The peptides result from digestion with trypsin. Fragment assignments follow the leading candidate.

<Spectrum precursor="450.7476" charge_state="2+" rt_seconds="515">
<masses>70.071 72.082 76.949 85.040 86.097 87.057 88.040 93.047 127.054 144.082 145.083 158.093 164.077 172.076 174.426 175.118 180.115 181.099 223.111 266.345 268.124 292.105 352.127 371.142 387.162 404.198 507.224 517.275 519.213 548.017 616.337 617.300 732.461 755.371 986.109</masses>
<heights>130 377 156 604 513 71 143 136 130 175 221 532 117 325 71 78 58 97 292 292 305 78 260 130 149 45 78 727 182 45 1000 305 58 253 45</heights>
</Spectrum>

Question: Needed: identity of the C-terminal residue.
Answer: R, that is, arginine.

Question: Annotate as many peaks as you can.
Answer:
y1 +R 175.118
y3 +ND 404.198
y4 +I 517.275
y5 +V 616.337
b2 +NG 172.076
y1-17 158.093
y3-17 387.162
b3-17 268.124
a1 87.057
a2 144.082
imm(V) 72.082
imm(L/I) 86.097
imm(D) 88.040

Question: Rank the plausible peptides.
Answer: NGIVINDR
Match confidence: secure, 99%

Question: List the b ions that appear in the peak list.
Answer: b2.